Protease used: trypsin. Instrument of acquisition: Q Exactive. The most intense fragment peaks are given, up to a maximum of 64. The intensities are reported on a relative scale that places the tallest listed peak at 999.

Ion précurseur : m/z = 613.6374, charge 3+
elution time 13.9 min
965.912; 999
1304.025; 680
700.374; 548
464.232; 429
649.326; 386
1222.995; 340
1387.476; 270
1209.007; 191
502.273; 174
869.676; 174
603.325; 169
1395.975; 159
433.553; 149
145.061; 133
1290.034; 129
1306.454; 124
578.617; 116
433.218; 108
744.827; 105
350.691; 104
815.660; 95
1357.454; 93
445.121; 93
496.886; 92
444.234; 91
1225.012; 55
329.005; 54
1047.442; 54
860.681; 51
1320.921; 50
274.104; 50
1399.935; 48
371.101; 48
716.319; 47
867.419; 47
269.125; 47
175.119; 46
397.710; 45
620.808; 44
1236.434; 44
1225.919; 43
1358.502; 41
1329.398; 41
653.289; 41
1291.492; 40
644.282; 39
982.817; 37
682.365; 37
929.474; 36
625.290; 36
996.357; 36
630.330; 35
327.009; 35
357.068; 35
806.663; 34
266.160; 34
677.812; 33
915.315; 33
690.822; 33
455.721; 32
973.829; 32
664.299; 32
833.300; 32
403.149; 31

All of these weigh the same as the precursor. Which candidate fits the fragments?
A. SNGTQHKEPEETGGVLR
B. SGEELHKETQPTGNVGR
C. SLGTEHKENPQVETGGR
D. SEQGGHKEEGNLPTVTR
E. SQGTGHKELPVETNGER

SGEELHKETQPTGNVGR, listed as B. b and y ions matched: 1 for A, 11 for B, 2 for C, 1 for D and 1 for E.

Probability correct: 99%
Marked peaks: 700.37: y7, 502.27: y5, 603.33: y6, 145.06: b2, 350.69: y7^2+, 274.10: b3, 175.12: y1, 653.29: b6, 682.37: y7-H2O, 929.47: y9, 455.72: b8^2+, 403.15: b4